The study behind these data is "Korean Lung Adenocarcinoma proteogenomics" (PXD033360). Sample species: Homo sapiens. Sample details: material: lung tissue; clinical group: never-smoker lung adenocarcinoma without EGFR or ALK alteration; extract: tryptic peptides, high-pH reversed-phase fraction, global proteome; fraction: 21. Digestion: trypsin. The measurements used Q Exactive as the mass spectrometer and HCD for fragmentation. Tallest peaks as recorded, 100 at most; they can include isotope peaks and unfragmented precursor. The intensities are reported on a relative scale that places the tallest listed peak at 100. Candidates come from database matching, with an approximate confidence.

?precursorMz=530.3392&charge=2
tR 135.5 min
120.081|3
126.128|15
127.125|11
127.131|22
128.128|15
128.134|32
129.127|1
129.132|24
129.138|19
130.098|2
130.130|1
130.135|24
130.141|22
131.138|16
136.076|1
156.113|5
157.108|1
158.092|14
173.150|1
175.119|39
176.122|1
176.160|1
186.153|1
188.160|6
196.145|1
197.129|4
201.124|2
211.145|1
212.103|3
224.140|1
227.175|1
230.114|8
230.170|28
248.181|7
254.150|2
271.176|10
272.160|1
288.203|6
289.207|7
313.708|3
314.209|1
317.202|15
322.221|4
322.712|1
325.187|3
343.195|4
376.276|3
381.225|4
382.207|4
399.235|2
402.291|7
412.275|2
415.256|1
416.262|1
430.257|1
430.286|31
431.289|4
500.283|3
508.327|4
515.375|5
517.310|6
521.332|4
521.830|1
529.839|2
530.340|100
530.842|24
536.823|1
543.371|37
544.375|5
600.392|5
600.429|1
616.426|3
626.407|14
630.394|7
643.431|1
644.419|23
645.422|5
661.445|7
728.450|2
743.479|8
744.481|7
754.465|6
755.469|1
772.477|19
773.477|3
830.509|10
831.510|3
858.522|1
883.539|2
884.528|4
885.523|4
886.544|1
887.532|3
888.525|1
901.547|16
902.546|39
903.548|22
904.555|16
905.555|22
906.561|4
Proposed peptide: (+229.16)-SLLTQLR (firm)
Mods: a TMT 6/10/11-plex tag on the N-terminus
Precursor error: -1.2 ppm
Share of listed intensity explained: 74%
Bond coverage: 6 of 6
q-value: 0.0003
Species: Homo sapiens
Residues the ladder does not order: none
Marked peaks: 126.13 tag reporter | 127.13 tag reporter | 127.13 tag reporter | 128.13 tag reporter | 128.13 tag reporter | 129.13 tag reporter | 129.13 tag reporter | 129.14 tag reporter | 130.13 tag reporter | 130.14 tag reporter | 130.14 tag reporter | 131.14 tag reporter | 157.11 y1-H2O+ | 158.09 y1-NH3+ | 175.12 y1+ | 176.12 y1+ 13C | 212.10 internal-TQ-H2O | 227.18 internal-LL | 230.11 internal-TQ | 230.17 whole tag | 271.18 y2-NH3+ | 288.20 y2+ | 289.21 a1+ | 317.20 b1+ | 325.19 internal-LTQ-H2O | 343.20 internal-LTQ | 399.24 y3-NH3+ | 402.29 a2+ | 412.28 b2-H2O+ | 416.26 y3+ | 430.29 b2+ | 431.29 b2+ 13C | 500.28 y4-NH3+ | 515.38 a3+ | 517.31 y4+ | 521.33 precursor-H2O++ | 521.83 precursor-H2O++ 13C | 530.34 precursor++ | 530.84 precursor++ 13C | 543.37 b3+ | 544.38 b3+ 13C | 616.43 a4+ | 626.41 b4-H2O+ | 630.39 y5+ | 644.42 b4+ | 645.42 b4+ 13C | 743.48 y6+ | 744.48 a5+ | 754.47 b5-H2O+ | 755.47 b5-H2O+ 13C | 772.48 b5+ | 773.48 b5+ 13C